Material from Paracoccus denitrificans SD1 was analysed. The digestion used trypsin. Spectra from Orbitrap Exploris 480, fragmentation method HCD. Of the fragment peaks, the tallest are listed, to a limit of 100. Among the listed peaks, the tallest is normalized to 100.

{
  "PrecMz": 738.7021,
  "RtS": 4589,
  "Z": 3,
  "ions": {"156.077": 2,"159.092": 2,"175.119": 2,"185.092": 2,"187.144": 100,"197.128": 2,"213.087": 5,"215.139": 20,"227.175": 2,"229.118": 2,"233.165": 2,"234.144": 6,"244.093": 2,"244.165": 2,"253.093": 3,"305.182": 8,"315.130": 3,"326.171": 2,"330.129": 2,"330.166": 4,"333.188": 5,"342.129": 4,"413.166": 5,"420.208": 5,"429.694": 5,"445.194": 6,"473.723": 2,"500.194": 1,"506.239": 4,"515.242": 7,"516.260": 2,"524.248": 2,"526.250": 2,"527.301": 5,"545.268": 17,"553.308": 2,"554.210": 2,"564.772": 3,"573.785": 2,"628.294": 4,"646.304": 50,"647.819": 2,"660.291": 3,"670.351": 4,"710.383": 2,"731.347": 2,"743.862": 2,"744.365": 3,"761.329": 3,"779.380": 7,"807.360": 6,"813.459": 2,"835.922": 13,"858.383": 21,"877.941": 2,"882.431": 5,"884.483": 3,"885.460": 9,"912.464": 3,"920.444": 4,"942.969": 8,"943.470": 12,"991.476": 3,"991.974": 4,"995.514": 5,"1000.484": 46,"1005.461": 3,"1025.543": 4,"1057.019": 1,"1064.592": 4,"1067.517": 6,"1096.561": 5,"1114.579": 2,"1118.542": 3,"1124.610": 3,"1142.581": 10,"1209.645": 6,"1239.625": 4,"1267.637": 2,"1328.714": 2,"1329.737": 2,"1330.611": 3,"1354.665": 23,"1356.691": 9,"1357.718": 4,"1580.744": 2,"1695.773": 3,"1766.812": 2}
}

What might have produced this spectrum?
TIDDVLARPDLFPDPEDASK [99%]

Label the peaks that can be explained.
[(187.144, "a_2"), (646.304, "y_6"), (1000.484, "y_18++"), (858.383, "y_8"), (215.139, "b_2"), (835.922, "y_15++"), (943.470, "y_17++ 13C"), (885.460, "y_16++"), (942.969, "y_17++"), (305.182, "y_3"), (779.380, "y_14++"), (234.144, "y_2"), (445.194, "b_4"), (1209.645, "b_11"), (420.208, "y_4"), (429.694, "y_8++"), (413.166, "internal PEDA"), (213.087, "internal PD"), (1096.561, "b_10"), (670.351, "b_12-NH3++"), (342.129, "internal DPE"), (330.166, "b_3"), (991.974, "y_18-NH3++"), (628.294, "y_6-H2O"), (1330.611, "y_12"), (761.329, "y_7"), (744.365, "y_13++ 13C"), (884.483, "b_8"), (1118.542, "y_10"), (991.476, "y_18-H2O++"), (554.210, "internal PDPED"), (330.129, "internal DDV"), (526.250, "b_5-H2O"), (743.862, "y_13++"), (229.118, "internal ID"), (326.171, "internal PDL"), (197.128, "b_2-H2O"), (185.092, "internal PD-CO"), (1057.019, "y_19++")]

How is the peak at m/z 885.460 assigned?
Peak m/z 885.460 -> y_16++: the last 16 residues (VLARPDLFPDPEDASK), charge 2+.

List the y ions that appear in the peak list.
y2, y3, y4, y6, y7, y8, y10, y12, y13, y14, y15, y16, y17, y18 and y19.

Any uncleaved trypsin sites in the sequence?
No.

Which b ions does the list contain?
b2, b3, b4, b8, b10 and b11.